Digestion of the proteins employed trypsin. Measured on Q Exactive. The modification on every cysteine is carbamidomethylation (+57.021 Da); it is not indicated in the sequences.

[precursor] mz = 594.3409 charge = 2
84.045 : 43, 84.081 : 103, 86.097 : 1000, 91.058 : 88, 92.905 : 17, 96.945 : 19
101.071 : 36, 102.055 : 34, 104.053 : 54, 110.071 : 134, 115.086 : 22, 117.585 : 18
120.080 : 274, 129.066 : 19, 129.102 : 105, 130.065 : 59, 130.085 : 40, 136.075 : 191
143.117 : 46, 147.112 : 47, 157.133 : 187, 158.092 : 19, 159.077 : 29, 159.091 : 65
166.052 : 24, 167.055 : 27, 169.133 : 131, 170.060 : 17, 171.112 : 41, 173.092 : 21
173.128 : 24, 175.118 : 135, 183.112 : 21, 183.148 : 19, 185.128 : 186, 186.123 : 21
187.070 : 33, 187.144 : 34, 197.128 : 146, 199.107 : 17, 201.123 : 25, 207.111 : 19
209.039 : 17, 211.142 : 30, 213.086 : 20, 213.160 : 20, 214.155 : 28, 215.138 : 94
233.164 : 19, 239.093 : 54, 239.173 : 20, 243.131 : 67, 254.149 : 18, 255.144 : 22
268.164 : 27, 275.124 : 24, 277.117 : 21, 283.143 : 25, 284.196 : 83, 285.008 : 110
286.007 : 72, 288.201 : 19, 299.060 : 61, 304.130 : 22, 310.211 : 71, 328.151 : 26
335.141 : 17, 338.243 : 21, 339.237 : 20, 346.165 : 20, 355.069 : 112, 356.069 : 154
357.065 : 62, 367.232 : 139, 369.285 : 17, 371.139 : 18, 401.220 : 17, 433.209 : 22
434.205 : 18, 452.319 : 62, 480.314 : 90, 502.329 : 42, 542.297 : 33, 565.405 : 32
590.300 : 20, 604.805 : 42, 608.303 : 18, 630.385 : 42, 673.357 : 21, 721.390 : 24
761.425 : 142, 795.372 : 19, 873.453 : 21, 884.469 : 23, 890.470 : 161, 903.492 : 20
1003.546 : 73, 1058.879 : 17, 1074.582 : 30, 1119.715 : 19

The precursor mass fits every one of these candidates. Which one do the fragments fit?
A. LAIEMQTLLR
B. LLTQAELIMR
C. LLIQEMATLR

Which one? A, LAIEMQTLLR. The number of matched b and y ions is 9 for A, 2 for B and 3 for C.

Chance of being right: 0.99
Ions assigned: 84.045 Imm-E-H2O, 86.097 Imm-L/I, 101.071 Imm-Q, 102.055 Imm-E, 104.053 Imm-M, 157.133 a2+, 158.092 y1-NH3+, 175.118 y1+, 185.128 b2+, 288.201 y2+, 502.329 y4+, 630.385 y5+, 761.425 y6+, 873.453 y7-NH3+, 890.470 y7+, 1003.546 y8+, 1074.582 y9+